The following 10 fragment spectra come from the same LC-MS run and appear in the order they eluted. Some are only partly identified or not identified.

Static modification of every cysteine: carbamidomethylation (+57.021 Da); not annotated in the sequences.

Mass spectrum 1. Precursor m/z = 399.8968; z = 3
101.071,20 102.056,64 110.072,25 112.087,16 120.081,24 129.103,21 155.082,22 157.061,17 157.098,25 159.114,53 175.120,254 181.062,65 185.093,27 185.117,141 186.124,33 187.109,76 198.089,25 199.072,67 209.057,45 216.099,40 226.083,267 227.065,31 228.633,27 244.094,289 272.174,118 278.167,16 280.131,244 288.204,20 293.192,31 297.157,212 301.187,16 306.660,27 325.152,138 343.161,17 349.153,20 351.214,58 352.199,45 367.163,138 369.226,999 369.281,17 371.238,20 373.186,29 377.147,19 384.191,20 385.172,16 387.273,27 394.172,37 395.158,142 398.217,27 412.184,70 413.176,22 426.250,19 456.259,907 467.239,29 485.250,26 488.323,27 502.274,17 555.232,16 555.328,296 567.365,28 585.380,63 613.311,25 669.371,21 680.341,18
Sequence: GRP(ox)ASQPTVIR (confidence 35%)
What each peak is:
- Imm-Q, 101.071
- Imm-R-NH3, 112.087
- y1, 175.120
- y2, 288.204
- y5++, 293.192
- y3, 387.273
- b4, 398.217
- b5-H2O, 467.239
- b5, 485.250
- y4, 488.323
- y5-H2O, 567.365
- y5, 585.380
- b6, 613.311

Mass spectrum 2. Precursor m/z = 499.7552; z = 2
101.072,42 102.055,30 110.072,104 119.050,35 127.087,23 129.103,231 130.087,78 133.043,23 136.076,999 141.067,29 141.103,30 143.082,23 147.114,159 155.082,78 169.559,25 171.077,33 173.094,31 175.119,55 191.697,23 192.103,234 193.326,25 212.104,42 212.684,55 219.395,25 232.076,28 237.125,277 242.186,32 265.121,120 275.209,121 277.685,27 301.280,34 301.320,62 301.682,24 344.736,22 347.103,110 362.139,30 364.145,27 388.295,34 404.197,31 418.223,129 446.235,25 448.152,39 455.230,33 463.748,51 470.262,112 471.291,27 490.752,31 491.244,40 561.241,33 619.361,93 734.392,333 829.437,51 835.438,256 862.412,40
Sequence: YTDCAIKK (confidence 99%)
What each peak is:
- y1-H2O, 129.103
- y1-NH3, 130.087
- Imm-C(cam), 133.043
- Imm-Y, 136.076
- y1, 147.114
- internal CA, 232.076
- a2, 237.125
- internal IK, 242.186
- b2, 265.121
- y2, 275.209
- internal DCA, 347.103
- b3-H2O, 362.139
- y3, 388.295
- y7++, 418.223
- internal TDCA, 448.152
- parent-H2O++, 490.752
- parent-NH3++, 491.244
- y5, 619.361
- y6, 734.392
- y7, 835.438

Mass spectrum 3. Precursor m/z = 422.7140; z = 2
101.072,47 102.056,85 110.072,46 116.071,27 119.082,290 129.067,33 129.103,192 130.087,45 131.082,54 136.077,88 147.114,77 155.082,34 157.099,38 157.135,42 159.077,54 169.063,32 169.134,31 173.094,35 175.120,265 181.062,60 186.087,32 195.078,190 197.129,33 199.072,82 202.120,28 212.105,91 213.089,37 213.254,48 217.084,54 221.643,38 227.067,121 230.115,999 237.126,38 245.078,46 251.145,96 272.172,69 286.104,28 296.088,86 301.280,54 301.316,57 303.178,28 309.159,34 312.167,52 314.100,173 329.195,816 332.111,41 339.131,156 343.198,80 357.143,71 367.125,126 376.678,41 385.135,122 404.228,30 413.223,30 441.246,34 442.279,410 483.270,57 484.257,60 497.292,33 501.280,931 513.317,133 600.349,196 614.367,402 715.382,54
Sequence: EDSAIGPR (confidence 99%)
What each peak is:
- a1, 102.056
- y1, 175.120
- a2, 217.084
- y4++, 221.643
- b2-H2O, 227.067
- b2, 245.078
- y2, 272.172
- y3-NH3, 312.167
- b3-H2O, 314.100
- y3, 329.195
- b3, 332.111
- b4-H2O, 385.135
- y4, 442.279
- y5, 513.317
- y6, 600.349
- y7, 715.382

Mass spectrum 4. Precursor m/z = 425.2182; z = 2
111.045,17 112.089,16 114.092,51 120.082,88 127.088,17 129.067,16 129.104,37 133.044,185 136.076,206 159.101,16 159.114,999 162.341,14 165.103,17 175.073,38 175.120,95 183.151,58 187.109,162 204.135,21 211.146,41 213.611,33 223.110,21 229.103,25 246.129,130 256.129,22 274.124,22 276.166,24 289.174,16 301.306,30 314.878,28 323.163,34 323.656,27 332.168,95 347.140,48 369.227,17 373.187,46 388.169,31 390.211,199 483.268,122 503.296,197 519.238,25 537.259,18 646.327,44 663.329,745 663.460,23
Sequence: SVCINTR (confidence 98%)
What each peak is:
- Imm-R-NH3, 112.089
- Imm-C(cam), 133.044
- a2, 159.114
- y1, 175.120
- b2, 187.109
- internal CI-CO, 246.129
- internal CI, 274.124
- y2, 276.166
- y5-H2O++, 323.163
- y5-NH3++, 323.656
- y5++, 332.168
- b3, 347.140
- y3-NH3, 373.187
- internal CIN, 388.169
- y3, 390.211
- y4, 503.296
- y5, 663.329

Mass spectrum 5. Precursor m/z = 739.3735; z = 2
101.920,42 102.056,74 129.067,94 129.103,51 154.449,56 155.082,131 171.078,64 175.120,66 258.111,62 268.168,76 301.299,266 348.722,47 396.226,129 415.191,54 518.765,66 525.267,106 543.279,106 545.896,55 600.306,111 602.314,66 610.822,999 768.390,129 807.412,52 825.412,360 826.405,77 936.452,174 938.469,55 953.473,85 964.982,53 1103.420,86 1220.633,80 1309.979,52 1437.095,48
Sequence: AGEPGLQGPAGPP(ox)GEK (confidence 70%)
What each peak is:
- Imm-E, 102.056
- b2, 129.067
- y1-H2O, 129.103
- internal PG, 155.082
- internal P(ox)G, 171.078
- b3, 258.111
- internal PGL, 268.168
- internal PGLQ, 396.226
- b6, 525.267
- y5, 543.279
- y6, 600.306
- y13-NH3++, 602.314
- y13++, 610.822
- y8, 768.390
- b9, 807.412
- y9, 825.412
- y10-NH3, 936.452
- y10, 953.473
- y13, 1220.633

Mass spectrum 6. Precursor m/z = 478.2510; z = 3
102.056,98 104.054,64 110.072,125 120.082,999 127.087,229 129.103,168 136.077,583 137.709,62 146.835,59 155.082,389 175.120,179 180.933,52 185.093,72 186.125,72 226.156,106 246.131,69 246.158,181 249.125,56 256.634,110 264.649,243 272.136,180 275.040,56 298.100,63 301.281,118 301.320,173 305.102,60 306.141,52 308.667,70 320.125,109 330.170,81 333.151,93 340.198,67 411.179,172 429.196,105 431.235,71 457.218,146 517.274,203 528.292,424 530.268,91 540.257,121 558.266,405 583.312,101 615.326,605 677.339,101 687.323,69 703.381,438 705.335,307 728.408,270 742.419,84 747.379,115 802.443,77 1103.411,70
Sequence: RN(deam)ANTFISPQQR (confidence 90%); RNAN(deam)TFISPQQR (confidence 10%)
Same sequence; the site is what is uncertain.
What each peak is for the first candidate:
- Imm-F, 120.082
- y1, 175.120
- internal SP, 185.093
- internal TF, 249.125
- y4++, 264.649
- b2, 272.136
- y3, 431.235
- b4, 457.218
- y4, 528.292
- a5, 530.268
- b5-H2O, 540.257
- b5, 558.266
- y5, 615.326
- a6, 677.339
- b6-H2O, 687.323
- b6, 705.335
- y6, 728.408

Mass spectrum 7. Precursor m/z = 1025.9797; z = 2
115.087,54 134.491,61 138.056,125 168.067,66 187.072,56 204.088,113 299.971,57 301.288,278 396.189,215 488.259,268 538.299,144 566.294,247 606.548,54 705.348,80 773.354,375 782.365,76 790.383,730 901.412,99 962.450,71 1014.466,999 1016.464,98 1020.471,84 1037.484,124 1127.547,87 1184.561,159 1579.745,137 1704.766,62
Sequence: GLDGEP(ox)GPQGLP(ox)GAP(ox)GDQGQR (confidence 40%)
What each peak is:
- internal GE, 187.072
- internal P(ox)GPQ, 396.189
- y4, 488.259
- internal P(ox)GPQGL, 566.294
- y14++, 705.348
- y7, 773.354
- y16++, 790.383
- y9, 901.412
- y10, 1014.466
- b11-NH3, 1020.471
- b11, 1037.484
- y11, 1127.547
- y12, 1184.561
- y16, 1579.745

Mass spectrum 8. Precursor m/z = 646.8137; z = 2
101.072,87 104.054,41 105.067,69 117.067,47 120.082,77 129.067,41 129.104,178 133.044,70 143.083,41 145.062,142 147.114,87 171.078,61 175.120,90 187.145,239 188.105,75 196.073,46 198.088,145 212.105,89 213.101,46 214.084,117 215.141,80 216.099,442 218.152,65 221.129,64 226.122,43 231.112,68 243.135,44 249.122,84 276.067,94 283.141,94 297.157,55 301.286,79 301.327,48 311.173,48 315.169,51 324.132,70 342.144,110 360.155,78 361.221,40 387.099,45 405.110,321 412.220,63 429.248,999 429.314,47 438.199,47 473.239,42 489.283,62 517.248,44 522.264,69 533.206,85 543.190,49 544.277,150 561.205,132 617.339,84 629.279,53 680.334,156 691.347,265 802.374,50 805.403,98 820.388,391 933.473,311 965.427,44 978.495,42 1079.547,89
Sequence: GSSQLEFDPNAK (confidence 99%)
What each peak is:
- Imm-Q, 101.072
- a2, 117.067
- Imm-F, 120.082
- y1-H2O, 129.104
- b2, 145.062
- y1, 147.114
- internal SQ-CO, 188.105
- internal SQ-H2O, 198.088
- internal PN, 212.105
- b3-H2O, 214.084
- internal LE-CO, 215.141
- internal SQ, 216.099
- y2, 218.152
- internal LE, 243.135
- internal PNA, 283.141
- y3-NH3, 315.169
- b4-H2O, 342.144
- b4, 360.155
- y4-NH3, 412.220
- y4, 429.248
- b5, 473.239
- y9-H2O++, 522.264
- y5, 544.277
- y6, 691.347
- y7-H2O, 802.374
- y7, 820.388
- y8, 933.473

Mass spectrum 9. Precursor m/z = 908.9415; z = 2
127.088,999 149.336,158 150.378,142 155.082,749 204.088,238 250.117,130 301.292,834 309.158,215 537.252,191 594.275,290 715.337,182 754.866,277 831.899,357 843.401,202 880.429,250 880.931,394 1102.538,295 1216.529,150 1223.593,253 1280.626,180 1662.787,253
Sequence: GPPGPMGPP(ox)GLAGPP(ox)GESGR (confidence 35%)
What each peak is:
- a2, 127.088
- b2, 155.082
- b4, 309.158
- b6, 537.252
- b7, 594.275
- y7, 715.337
- y16++, 754.866
- y18++, 831.899
- y9, 843.401
- y19++, 880.429
- y19++ isotope, 880.931
- b13, 1102.538
- y13, 1223.593
- y14, 1280.626
- y18, 1662.787

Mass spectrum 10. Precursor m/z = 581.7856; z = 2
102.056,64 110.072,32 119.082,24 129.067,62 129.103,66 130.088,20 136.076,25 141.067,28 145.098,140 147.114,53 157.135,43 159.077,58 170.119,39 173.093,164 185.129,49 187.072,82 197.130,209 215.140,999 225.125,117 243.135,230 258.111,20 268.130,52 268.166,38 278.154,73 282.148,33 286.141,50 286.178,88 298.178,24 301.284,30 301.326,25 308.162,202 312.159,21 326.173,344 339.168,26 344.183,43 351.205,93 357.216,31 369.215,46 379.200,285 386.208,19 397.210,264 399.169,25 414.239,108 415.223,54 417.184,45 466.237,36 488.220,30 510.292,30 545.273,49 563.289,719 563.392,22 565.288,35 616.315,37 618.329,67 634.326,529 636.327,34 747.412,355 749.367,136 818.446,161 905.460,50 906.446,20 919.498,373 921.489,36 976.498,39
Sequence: no confident match

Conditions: This sample is of Homo sapiens origin. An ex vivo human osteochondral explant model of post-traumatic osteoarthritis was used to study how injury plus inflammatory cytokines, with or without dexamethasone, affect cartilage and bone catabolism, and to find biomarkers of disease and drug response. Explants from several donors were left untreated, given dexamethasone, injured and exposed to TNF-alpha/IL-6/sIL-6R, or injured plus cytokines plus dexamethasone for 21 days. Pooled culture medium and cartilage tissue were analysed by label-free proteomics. The sample: material: explant culture medium; clinical group: normal (Collins grade 0-1); treatment: no treatment; time: pooled medium days 3-21; medium: low-glucose phenol red-free DMEM. Proteins were digested with trypsin. Spectra were recorded on Q Exactive HF-X using HCD fragmentation.